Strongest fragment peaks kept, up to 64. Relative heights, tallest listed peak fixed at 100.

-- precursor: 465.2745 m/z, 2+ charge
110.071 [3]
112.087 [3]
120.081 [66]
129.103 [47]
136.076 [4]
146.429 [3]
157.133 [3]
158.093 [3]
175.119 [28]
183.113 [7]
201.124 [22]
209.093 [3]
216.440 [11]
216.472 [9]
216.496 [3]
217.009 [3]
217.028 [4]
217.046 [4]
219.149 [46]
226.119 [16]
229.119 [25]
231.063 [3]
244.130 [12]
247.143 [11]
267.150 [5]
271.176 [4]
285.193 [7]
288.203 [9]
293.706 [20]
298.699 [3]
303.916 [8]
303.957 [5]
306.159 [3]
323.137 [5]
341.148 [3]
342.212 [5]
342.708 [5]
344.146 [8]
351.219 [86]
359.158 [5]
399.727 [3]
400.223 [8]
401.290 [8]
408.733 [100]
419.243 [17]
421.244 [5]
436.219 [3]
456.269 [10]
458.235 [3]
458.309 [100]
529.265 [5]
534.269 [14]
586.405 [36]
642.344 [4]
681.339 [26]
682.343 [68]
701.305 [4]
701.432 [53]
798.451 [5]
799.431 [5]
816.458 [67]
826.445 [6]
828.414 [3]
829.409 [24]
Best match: IDDKGILR, probability 0.99
Calculated monoisotopic mass: 928.5342 Da; Share of listed intensity explained: 59%; Cleavages seen: 7 of 7; Organism: Mus musculus; Neutral mass: 928.534 Da; Order not fixed by the main ion series: none
Fragment matches: 112.087 Imm-R-NH3 | 158.093 y1-NH3 | 175.119 y1 | 201.124 a2 | 229.119 b2 | 231.063 int(DD) | 244.130 int(DK) | 271.176 y2-NH3 | 285.193 y5-NH3²⁺ | 288.203 y2 | 293.706 y5²⁺ | 342.212 y6-H2O²⁺ | 342.708 y6-NH3²⁺ | 344.146 b3 | 351.219 y6²⁺ | 359.158 int(DDK) | 399.727 y7-H2O²⁺ | 400.223 y7-NH3²⁺ | 401.290 y3 | 408.733 y7²⁺ | 456.269 parent-H2O²⁺ | 458.309 y4 | 529.265 b5 | 586.405 y5 | 642.344 b6 | 701.432 y6 | 798.451 y7-H2O | 799.431 y7-NH3 | 816.458 y7

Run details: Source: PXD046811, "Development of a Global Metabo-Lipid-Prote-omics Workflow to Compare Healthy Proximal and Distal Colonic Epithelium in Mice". The origin of the sample is Mus musculus. MTBE/MeOH/NH4Cl extraction; protein pellet lysed in urea, reduced, alkylated, trypsin digested, C18 desalted; nanoLC Q Exactive HF-X, DDA, positive mode. Experimental condition: genotype: wild type; health: healthy. The enzyme used for digestion was trypsin. Acquired on Q Exactive HF-X with HCD.